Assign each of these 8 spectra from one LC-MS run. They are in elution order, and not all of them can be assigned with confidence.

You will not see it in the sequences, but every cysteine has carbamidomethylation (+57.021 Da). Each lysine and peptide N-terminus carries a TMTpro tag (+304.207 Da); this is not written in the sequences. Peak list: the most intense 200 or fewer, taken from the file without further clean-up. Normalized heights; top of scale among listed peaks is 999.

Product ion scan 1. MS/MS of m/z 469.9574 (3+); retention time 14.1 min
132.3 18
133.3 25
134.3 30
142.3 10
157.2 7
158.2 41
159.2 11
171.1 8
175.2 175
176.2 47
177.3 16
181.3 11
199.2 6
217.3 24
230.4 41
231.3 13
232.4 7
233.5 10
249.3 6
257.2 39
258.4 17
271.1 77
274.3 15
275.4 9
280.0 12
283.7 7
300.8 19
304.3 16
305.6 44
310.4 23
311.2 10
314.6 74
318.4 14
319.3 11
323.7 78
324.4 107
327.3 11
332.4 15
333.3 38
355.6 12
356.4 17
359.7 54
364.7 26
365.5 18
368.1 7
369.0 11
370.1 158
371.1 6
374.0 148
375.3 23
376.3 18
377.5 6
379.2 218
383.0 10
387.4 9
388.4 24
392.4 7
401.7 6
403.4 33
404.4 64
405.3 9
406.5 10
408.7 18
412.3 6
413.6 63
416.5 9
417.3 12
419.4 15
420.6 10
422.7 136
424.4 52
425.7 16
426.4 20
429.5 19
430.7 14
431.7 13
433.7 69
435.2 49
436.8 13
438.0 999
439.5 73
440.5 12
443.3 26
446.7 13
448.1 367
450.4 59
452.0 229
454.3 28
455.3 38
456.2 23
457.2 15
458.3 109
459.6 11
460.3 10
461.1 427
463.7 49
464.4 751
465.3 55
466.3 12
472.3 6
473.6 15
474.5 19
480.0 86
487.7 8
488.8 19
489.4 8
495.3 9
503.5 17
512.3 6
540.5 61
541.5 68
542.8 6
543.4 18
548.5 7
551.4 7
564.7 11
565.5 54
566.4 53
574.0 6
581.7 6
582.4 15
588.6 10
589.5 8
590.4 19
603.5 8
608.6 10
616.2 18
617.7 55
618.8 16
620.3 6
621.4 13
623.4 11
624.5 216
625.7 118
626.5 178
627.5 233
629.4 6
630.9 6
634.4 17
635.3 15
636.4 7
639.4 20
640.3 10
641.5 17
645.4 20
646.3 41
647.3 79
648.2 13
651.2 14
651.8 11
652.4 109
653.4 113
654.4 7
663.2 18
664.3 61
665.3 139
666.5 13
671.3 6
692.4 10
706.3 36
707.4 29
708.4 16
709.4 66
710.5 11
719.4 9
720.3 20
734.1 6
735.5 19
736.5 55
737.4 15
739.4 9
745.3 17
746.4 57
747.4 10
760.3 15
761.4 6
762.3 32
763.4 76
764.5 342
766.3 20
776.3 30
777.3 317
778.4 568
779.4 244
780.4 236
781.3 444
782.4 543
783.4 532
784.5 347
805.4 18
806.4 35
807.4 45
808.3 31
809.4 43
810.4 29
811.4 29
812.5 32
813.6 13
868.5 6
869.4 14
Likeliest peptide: no reliable match

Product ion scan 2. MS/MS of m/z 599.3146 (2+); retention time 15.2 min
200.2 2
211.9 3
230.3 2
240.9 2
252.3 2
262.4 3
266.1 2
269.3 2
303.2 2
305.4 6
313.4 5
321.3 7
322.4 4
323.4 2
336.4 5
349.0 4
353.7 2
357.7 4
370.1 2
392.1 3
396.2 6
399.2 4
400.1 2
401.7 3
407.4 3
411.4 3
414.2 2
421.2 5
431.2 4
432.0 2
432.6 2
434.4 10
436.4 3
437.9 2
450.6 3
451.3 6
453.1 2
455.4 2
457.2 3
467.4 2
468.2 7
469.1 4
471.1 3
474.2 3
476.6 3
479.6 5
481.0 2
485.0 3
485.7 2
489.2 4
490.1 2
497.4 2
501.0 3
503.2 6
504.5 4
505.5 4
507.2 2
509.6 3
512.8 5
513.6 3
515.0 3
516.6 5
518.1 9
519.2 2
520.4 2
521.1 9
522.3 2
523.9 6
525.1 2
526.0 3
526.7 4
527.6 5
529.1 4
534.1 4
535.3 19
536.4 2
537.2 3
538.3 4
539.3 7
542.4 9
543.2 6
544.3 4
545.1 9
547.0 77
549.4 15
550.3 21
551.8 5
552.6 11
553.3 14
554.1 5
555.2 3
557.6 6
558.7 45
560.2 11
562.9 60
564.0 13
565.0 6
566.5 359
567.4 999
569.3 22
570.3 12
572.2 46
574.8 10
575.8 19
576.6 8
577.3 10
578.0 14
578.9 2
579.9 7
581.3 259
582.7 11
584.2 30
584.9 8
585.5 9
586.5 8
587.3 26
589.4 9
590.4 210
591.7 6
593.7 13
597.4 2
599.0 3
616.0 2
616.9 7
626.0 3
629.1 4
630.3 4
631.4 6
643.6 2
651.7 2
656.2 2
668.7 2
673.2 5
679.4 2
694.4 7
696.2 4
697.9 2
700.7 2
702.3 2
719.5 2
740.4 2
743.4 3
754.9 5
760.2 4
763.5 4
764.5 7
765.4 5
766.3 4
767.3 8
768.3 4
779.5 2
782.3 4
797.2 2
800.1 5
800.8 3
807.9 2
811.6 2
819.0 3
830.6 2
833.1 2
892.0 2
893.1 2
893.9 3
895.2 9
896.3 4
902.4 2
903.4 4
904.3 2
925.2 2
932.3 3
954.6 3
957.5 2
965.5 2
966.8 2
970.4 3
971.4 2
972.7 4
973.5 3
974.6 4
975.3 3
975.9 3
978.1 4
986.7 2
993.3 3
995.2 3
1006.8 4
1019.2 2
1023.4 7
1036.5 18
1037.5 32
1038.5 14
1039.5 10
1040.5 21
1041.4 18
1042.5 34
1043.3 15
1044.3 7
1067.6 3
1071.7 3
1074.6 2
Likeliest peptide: unknown

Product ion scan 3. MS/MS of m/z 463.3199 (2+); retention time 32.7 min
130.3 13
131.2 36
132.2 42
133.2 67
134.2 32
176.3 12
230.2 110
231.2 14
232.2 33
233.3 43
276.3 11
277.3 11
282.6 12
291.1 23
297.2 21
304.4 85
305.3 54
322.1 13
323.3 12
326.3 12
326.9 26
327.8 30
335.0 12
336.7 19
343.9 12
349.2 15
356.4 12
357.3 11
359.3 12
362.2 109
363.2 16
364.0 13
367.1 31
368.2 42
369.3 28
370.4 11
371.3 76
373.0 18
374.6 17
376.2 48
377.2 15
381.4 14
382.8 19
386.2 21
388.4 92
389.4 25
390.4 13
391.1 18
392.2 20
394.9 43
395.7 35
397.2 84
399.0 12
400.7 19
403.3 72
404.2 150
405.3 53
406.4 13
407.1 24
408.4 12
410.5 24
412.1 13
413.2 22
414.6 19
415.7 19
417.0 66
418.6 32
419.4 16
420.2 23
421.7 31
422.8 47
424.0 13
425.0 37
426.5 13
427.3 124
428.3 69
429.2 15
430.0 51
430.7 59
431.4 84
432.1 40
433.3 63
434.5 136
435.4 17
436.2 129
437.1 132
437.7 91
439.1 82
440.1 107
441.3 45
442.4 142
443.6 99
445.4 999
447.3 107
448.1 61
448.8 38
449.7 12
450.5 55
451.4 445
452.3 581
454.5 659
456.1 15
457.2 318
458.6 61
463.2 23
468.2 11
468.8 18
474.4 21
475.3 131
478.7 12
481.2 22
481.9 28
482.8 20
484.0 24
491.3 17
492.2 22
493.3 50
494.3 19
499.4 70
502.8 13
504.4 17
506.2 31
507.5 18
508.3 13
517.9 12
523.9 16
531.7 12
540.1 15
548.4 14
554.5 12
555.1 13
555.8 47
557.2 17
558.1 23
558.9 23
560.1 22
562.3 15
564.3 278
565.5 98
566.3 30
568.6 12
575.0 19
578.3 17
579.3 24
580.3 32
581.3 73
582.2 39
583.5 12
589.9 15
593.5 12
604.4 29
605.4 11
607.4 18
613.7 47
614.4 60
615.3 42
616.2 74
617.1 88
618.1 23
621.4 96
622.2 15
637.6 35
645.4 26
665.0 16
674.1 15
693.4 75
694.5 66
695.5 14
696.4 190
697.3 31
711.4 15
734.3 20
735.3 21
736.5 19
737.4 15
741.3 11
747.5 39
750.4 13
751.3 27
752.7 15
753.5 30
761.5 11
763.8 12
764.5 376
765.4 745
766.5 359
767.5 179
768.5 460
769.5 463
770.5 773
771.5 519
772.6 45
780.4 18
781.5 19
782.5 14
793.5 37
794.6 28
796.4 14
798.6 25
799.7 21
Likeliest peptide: unknown

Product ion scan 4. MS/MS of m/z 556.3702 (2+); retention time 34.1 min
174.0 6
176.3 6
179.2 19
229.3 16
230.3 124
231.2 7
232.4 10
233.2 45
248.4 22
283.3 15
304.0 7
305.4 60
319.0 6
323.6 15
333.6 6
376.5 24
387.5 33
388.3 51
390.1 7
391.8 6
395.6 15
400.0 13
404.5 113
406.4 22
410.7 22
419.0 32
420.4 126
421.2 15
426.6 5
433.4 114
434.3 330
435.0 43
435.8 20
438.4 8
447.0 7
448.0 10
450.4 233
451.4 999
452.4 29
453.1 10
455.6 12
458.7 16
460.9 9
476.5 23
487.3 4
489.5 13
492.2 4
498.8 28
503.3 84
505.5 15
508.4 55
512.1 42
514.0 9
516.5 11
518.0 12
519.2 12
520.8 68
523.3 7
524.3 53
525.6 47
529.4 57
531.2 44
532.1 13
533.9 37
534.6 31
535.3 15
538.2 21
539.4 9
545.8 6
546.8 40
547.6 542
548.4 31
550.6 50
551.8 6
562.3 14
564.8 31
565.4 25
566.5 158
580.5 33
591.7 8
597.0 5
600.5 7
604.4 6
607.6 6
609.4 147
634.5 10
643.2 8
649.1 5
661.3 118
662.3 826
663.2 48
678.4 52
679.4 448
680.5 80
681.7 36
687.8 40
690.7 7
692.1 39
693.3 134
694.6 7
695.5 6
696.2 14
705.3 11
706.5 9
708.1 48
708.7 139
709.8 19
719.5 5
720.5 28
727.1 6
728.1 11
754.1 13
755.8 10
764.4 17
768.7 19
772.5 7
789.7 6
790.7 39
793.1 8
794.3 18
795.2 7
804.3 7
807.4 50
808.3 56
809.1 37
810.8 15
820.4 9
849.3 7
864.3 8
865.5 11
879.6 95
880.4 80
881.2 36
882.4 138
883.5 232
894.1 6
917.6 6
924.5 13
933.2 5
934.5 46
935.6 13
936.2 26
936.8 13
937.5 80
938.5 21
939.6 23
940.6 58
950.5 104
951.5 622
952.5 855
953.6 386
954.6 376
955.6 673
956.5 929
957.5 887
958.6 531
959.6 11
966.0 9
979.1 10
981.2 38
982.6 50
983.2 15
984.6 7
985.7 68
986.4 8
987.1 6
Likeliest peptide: none found

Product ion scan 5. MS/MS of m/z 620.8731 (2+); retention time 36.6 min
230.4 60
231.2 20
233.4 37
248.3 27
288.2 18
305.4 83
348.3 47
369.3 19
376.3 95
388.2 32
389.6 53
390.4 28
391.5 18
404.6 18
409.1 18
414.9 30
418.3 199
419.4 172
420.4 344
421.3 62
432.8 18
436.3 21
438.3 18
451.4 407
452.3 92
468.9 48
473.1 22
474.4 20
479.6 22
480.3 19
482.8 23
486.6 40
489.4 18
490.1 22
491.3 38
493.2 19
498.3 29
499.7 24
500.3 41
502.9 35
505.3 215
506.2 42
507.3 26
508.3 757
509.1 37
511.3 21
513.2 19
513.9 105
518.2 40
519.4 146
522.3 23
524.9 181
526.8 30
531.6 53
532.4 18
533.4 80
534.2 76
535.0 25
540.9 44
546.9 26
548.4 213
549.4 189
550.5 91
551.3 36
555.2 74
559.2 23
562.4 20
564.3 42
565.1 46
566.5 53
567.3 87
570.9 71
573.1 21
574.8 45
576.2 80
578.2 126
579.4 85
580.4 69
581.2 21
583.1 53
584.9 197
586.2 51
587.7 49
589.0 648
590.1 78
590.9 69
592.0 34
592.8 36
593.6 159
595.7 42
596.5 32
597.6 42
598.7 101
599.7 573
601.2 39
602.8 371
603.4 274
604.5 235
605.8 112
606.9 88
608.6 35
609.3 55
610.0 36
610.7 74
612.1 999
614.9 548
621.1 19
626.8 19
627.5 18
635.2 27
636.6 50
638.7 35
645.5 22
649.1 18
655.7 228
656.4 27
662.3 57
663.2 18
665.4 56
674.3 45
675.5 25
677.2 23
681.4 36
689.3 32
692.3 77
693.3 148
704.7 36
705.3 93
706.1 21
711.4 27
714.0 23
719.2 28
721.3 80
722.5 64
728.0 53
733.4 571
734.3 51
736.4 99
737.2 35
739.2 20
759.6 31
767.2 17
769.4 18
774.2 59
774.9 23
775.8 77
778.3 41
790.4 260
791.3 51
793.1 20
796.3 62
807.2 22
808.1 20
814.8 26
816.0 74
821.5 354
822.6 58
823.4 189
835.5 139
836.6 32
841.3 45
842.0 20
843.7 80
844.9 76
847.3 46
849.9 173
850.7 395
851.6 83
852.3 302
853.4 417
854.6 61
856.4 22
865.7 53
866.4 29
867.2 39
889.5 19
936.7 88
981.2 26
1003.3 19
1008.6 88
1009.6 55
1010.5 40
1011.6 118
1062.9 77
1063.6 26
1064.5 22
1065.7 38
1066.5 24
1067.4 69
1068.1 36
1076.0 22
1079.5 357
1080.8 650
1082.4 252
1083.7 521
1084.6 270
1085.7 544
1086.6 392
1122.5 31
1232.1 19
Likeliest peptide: none found

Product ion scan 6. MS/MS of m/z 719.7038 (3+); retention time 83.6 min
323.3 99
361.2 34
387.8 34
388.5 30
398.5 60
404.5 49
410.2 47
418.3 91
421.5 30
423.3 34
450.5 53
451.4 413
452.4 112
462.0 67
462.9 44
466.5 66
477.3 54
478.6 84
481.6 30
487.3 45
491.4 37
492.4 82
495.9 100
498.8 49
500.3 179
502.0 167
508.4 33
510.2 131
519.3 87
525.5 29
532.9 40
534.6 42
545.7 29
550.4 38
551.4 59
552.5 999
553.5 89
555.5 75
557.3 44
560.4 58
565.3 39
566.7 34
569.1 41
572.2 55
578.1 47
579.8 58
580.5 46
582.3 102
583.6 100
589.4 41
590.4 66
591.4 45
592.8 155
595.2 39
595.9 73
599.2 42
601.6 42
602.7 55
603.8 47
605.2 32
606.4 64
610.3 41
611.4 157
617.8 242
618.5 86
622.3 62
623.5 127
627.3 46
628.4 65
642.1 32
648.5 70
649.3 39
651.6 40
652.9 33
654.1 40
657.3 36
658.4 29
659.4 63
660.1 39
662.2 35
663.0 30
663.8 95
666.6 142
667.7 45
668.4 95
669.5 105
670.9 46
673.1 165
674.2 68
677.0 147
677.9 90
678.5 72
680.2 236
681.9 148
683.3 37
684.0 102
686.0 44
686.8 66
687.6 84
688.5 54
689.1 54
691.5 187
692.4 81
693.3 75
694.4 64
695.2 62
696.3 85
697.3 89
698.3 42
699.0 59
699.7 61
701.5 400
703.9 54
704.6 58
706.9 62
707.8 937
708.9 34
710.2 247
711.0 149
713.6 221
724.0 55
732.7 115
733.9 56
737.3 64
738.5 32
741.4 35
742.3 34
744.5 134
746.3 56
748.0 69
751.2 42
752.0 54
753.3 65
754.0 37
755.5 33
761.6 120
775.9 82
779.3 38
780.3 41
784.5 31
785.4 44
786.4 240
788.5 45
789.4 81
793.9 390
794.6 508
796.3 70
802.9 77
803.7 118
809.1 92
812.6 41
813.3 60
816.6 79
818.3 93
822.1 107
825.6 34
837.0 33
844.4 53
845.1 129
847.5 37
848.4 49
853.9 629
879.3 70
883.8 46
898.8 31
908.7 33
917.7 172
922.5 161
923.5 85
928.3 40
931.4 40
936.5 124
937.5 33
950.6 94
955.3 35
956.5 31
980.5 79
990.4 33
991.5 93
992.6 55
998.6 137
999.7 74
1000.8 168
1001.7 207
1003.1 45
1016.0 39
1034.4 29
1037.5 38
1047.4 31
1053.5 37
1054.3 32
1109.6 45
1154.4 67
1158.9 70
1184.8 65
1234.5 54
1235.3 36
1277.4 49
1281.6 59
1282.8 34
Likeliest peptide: MVSEAGTGFCFNTK
Reliability: confident
Alternatives: none
Matched peaks: 451.4 is y1+; 452.4 is y1+ M+1; 519.3 is b8++; 552.5 is y2+; 553.5 is y2+ M+1; 592.8 is b9++; 622.3 is b3+; 666.6 is y3+; 667.7 is y3+ M+1; 668.4 is y9++; 673.1 is b10++; 794.6 is b12-H2O++; 853.9 is b13++; 980.5 is b7+; 1037.5 is b8+

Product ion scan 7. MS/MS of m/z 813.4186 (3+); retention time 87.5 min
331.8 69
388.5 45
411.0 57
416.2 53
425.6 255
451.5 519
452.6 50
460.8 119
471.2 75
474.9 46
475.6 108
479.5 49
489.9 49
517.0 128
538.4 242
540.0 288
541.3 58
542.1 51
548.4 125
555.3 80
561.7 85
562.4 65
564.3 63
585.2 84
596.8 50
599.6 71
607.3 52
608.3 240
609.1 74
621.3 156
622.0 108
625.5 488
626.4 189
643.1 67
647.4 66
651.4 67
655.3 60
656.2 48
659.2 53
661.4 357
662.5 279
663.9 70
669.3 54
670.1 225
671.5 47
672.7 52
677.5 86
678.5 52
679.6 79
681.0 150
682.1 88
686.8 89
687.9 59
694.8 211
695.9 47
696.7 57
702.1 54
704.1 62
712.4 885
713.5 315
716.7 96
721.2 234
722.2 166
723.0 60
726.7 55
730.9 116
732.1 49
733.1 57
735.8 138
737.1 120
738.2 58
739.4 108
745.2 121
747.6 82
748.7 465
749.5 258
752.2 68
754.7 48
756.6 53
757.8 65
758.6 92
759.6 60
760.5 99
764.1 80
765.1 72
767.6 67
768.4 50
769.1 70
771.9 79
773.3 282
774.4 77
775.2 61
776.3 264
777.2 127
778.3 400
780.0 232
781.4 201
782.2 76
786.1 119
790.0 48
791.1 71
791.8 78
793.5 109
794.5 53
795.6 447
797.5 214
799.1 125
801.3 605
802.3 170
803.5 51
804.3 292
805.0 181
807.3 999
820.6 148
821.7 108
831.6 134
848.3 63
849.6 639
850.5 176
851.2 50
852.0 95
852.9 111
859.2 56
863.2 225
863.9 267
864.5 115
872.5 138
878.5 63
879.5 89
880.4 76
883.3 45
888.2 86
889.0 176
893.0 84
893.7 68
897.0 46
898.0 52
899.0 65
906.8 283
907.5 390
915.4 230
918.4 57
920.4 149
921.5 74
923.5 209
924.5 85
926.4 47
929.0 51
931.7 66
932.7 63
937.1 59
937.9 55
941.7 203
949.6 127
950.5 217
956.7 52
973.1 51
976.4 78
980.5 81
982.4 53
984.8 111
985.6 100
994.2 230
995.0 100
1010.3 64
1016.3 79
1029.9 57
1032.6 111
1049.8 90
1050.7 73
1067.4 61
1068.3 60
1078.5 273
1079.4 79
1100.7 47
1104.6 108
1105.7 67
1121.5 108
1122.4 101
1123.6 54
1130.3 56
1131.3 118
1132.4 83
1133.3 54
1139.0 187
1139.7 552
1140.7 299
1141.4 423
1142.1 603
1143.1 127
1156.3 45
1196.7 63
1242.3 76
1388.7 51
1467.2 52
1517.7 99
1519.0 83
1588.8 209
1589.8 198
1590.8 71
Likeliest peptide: no confident match

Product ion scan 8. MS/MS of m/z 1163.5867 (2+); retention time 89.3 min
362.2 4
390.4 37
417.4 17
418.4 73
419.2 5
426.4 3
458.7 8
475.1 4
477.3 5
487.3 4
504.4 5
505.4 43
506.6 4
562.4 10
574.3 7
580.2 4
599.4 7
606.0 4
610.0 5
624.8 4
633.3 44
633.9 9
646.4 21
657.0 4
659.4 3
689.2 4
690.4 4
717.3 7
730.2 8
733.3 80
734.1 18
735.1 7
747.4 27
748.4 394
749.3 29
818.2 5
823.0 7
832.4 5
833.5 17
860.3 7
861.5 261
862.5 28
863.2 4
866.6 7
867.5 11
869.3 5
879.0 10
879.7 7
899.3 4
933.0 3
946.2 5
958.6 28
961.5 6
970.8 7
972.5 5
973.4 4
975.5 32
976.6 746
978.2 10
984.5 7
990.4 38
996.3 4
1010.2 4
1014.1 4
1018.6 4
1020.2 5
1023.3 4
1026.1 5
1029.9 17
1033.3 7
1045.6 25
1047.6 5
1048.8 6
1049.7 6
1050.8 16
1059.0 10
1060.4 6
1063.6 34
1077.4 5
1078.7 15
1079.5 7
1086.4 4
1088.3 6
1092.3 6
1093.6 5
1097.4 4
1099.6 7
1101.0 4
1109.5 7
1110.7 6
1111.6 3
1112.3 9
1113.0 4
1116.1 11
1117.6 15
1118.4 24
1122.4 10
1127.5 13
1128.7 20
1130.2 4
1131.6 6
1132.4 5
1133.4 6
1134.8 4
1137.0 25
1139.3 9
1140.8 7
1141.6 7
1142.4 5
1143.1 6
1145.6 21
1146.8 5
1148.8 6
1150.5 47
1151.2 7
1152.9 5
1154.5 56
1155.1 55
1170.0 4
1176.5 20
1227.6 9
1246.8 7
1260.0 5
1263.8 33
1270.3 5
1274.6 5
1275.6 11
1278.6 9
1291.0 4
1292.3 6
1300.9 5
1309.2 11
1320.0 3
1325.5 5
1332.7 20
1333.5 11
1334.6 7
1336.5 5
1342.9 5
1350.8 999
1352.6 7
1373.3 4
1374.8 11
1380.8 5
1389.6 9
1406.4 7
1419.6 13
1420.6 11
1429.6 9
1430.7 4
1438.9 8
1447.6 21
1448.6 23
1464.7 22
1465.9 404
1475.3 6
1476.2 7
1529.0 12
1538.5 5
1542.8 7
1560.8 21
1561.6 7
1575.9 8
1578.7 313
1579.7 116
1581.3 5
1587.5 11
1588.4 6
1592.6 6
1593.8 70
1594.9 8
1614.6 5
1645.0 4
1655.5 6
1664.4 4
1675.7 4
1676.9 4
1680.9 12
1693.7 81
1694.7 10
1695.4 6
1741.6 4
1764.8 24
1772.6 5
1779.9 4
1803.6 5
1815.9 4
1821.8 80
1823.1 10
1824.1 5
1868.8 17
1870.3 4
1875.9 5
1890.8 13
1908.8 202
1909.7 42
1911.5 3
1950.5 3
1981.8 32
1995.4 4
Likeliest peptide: no confident match

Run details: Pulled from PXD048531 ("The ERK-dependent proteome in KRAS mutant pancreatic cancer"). This one is from Homo sapiens. Urea lysis, reduction/alkylation, LysC/trypsin digestion, TMTpro 16-plex labelling, high-pH RP fractionation (24 proteome fractions; Fe-NTA then TiO2 phosphoenrichment), nanoLC C18 120 min on Orbitrap Fusion Lumos, SPS-MS3 for proteome, HCD MS2 for phosphoproteome. Sample details: material: cultured cells; health: pancreatic ductal adenocarcinoma (KRAS mutant); extract: total peptides (global proteome); multiplexed conditions: SCH772984 1 uM vs vehicle (DMSO), 1 h and 24 h; fraction: 15. The protease here was trypsin. MS2 spectra: CID, acquired on Orbitrap Fusion Lumos. MS2 resolution: low (0.5 m/z tolerance).